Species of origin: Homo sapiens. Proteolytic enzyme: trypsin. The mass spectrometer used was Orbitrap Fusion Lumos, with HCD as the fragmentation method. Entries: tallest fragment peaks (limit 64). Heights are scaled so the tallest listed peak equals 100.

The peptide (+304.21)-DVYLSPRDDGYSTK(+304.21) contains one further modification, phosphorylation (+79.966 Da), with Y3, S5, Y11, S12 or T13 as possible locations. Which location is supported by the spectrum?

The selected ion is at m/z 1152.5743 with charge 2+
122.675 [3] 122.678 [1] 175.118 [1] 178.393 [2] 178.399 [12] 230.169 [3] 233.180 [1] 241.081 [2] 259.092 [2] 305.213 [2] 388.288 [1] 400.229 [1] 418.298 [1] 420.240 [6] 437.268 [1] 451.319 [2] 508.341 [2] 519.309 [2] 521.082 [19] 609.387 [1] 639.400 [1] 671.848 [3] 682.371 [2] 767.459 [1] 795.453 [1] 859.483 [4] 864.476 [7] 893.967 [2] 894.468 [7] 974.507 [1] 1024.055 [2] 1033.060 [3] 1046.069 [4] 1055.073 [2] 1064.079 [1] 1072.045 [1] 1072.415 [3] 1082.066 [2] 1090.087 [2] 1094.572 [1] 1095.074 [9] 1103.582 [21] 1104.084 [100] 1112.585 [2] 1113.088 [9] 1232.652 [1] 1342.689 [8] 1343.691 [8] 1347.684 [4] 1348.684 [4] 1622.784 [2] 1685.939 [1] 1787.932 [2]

Putting the modification on S5 matches b3 at 682.371, b4 at 795.453 and y11 at 1622.784; putting it on Y3 does not. It is S5, and not Y11, that fits y9++ at 671.848, y5 at 859.483 and y9 at 1342.689. y9++ at 671.848, y5 at 859.483 and y9 at 1342.689 can be explained by S5 but not by S12. (+304.21)-DVYLS(+79.97)PRDDGYSTK(+304.21), with S5 as the site.

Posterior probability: 0.99
Explained peaks: prec-H3PO4++ at 1103.582, y9 iso1 at 1343.691, y9 at 1342.689, b5-H3PO4 at 864.476, b1 at 420.240, y5 at 859.483, b9-H3PO4 iso1 at 1348.684, b9-H3PO4 at 1347.684, y9++ at 671.848, b2 at 519.309, y13-H3PO4++ at 893.967, y1 at 451.319, cleaved tag at 305.213, b3 at 682.371, y11 at 1622.784, y6 at 974.507, b4 at 795.453, b8-H3PO4 at 1232.652, y3 at 639.400, a4 at 767.459